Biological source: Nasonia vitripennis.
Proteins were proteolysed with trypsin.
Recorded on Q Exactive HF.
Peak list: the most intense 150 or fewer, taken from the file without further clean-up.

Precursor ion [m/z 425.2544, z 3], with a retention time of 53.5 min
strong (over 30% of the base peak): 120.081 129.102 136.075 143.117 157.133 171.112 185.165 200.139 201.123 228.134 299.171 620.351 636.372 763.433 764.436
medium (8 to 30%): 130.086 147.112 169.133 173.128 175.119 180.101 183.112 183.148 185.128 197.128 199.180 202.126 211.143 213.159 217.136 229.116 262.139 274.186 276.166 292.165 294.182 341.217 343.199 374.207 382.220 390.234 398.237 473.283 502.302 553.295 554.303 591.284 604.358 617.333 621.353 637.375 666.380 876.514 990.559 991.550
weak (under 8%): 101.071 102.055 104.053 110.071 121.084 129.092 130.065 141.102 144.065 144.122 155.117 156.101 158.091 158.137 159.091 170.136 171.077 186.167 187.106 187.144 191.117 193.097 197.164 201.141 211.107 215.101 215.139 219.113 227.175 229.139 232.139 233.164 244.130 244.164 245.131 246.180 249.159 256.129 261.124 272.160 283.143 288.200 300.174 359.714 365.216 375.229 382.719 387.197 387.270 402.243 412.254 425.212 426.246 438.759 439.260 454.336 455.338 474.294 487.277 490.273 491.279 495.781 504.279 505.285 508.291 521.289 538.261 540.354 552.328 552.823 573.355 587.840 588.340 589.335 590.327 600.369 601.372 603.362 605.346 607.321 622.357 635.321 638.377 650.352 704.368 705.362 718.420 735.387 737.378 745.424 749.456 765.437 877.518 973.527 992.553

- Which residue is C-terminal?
  K = lysine.

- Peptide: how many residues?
  11 amino acid residues.

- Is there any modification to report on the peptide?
  Modifications to report: none.

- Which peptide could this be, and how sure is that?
  VAINLPIYKDK - very high

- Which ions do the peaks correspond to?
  {"129.10": "y1-H2O", "130.09": "y1-NH3", "136.08": "Y immonium", "143.12": "a2", "144.12": "a2 M+1", "147.11": "y1", "171.11": "b2", "187.11": "y3-NH3^2", "244.13": "y2-H2O", "262.14": "y2", "299.17": "internal AIN", "300.17": "internal AIN M+1", "341.22": "internal INL", "374.21": "internal PIY", "382.22": "y6^2", "382.72": "y6^2 M+1", "390.23": "y3", "398.24": "b4", "412.25": "internal AINL", "438.76": "y7^2", "439.26": "y7^2 M+1", "495.78": "y8^2", "502.30": "internal PIYK", "552.33": "y9^2", "553.30": "y4", "554.30": "y4 M+1", "587.84": "y10^2", "588.34": "y10^2 M+1", "637.38": "precursor^2", "666.38": "y5", "745.42": "y6-H2O", "763.43": "y6", "764.44": "y6 M+1", "765.44": "y6 M+2", "876.51": "y7", "877.52": "y7 M+1", "973.53": "y8-NH3", "990.56": "y8"}

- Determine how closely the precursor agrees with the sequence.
  Error in ppm: -2.2 (calculated m/z 425.2553).

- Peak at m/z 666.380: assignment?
  Assignment for m/z 666.380: y5, i.e. the last 5 residues (IYKDK), charge 1+.

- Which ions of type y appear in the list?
  y1, y2, y3, y4, y5, y6, y7, y8, y9 and y10.